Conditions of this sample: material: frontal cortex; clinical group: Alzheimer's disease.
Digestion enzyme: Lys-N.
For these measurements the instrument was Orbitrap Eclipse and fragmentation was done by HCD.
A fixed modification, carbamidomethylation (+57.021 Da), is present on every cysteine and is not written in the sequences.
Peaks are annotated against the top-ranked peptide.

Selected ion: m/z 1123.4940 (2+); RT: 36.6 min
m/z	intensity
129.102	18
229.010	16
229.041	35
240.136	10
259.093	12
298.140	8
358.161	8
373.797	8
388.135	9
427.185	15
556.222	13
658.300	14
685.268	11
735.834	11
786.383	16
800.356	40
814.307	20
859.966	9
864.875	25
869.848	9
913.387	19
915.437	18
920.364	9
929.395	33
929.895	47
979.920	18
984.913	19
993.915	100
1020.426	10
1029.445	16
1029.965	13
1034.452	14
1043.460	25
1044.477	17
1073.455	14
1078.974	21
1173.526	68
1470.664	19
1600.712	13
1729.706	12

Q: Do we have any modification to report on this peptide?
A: None.

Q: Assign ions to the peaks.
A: y10 (1073.46), b6 (658.30), b8 (915.44), b9 (1044.48), b10 (1173.53), b13 (1470.66), b13 2+ (735.83), b14 2+ (800.36), b15 2+ (864.88), b16 2+ (929.40), b17 2+ (993.92), b18 2+ (1043.46), b19 2+ (1078.97), b2-H2O (240.14), b17-H2O 2+ (984.91), b18-H2O 2+ (1034.45), int(EE) (259.09), int(PEA) (298.14), int(EEV) (358.16), int(EEE) (388.14), int(EPEA) (427.19), int(PEAEE) (556.22), int(PEAEEE) (685.27), b16 2+ iso1 (929.90)

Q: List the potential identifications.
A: KEAAEEKEEEPEAEEEEVAA
Chance of being right: 0.99

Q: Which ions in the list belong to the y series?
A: y10.